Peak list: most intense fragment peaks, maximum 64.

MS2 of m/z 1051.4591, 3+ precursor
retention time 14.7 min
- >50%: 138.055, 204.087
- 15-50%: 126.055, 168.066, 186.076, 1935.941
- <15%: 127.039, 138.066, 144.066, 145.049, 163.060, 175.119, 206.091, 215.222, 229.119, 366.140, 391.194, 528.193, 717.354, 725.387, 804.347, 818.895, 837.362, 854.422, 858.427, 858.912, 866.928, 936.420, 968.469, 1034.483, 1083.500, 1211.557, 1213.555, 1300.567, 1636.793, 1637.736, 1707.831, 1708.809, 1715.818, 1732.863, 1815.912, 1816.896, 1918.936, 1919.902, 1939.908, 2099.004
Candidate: LDAPTNLQFVN(+1419.50)ETDR (90%)
Modified residues: an N-glycan of composition HexNAc3Hex5 on N11
Cleavages seen: 5 of 14
Residues whose order the peaks leave open: L1-D2, P4-L7, Q8-E12, T13-D14
Ions assigned: oxonium HexNAc fragment at 138.055, oxonium HexNAc fragment at 144.066, oxonium HexNAc-2H2O at 168.066, y1 at 175.119, oxonium HexNAc-H2O at 186.076, oxonium HexNAc at 204.087, b2 at 229.119, oxonium HexHexNAc at 366.140, y3 at 391.194, oxonium Hex2HexNAc at 528.193, y12++ at 717.354, b7 at 725.387, Y0++ at 866.928, Y1++ at 968.469, Y0 at 1732.863, Y1 at 1935.941

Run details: Sample conditions: strain: H9c2. The enzyme used for digestion was trypsin. The experiment used HCD for fragmentation.